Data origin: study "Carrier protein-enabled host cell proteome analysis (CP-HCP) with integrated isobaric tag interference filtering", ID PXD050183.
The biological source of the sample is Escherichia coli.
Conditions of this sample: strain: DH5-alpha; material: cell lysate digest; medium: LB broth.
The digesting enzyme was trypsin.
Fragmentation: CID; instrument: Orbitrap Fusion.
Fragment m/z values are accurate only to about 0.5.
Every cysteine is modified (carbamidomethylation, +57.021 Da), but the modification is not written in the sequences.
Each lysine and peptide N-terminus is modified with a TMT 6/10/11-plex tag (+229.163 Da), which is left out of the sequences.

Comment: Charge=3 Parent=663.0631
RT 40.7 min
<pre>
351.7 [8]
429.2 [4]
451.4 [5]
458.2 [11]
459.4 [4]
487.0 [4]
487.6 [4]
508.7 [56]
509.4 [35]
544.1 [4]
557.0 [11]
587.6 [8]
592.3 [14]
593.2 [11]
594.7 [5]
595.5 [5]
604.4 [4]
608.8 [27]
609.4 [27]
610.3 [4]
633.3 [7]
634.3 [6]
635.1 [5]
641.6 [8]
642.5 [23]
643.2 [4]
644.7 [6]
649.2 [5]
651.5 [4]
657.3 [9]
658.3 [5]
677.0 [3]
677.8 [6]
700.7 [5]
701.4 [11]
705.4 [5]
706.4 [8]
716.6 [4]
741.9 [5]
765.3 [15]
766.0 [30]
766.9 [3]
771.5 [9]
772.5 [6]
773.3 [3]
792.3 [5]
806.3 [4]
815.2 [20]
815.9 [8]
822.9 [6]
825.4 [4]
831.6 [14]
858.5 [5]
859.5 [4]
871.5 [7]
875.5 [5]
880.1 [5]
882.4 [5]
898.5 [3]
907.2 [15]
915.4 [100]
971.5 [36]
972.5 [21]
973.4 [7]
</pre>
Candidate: NKVTDAEIAEVLAR
Chance of being right: 0.99
Elemental formula: C81[13C]8H153N21[15N]2O27
Precursor mass error: +8.0 ppm
Explained intensity: 33%
Backbone bonds with an ion: 6 of 13
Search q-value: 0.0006
Protein match: Chaperone protein ClpB (clpB, P63285)
Peak identities: 458.2 is y4; 459.4 is y4 13C; 508.7 is b5++; 608.8 is b7++; 657.3 is prec-H2O+++; 701.4 is b2; 765.3 is b10++; 771.5 is y7; 815.2 is b11++; 907.2 is b13++; 971.5 is y9; 972.5 is y9 13C